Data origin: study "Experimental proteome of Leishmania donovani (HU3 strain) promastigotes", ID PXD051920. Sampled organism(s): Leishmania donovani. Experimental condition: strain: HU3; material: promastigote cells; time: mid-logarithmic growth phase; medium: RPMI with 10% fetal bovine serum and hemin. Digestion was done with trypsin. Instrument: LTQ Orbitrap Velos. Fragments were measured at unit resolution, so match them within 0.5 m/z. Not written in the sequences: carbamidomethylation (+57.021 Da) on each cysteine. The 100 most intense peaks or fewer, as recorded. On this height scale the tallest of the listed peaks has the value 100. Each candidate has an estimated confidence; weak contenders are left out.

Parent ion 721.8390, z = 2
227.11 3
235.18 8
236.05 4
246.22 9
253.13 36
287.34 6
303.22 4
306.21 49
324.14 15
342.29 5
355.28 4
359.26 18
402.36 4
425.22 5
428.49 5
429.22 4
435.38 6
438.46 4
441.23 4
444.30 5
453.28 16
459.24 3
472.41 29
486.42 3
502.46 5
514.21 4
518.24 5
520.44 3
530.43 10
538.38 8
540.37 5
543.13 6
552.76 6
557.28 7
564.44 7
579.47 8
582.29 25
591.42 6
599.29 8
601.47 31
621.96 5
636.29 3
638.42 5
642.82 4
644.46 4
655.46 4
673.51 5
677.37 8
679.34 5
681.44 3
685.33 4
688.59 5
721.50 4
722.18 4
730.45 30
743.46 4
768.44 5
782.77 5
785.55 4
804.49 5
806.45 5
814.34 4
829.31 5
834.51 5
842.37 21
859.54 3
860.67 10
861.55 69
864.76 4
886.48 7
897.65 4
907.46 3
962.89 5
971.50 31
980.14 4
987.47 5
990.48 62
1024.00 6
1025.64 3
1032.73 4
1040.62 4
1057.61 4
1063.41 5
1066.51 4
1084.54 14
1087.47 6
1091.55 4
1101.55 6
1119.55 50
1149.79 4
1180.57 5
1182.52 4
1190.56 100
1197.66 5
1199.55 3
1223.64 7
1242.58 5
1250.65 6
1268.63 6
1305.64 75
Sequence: HDAEEMEELLAR
Conf.: almost certain
Elemental formula: C59H95N17O23S
Monoisotopic mass: 1441.6507 Da
Precursor error: +8.8 ppm
Bonds covered: 11 of 11
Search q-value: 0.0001
Peak annotations: b2-H2O = 235.18, y2 = 246.22, b2 = 253.13, b3-H2O = 306.21, b3 = 324.14, y3-NH3 = 342.29, y3 = 359.26, a4 = 425.22, b4 = 453.28, y4 = 472.41, b5 = 582.29, y5 = 601.47, a6 = 685.33, y6 = 730.45, a7 = 814.34, b7 = 842.37, y7 = 861.55, b8 = 971.50, y8 = 990.48, b9-H2O = 1066.51, b9 = 1084.54, y9-H2O = 1101.55, y9 = 1119.55, y10 = 1190.56, b10 = 1197.66, b11-H2O = 1250.65, b11 = 1268.63, y11 = 1305.64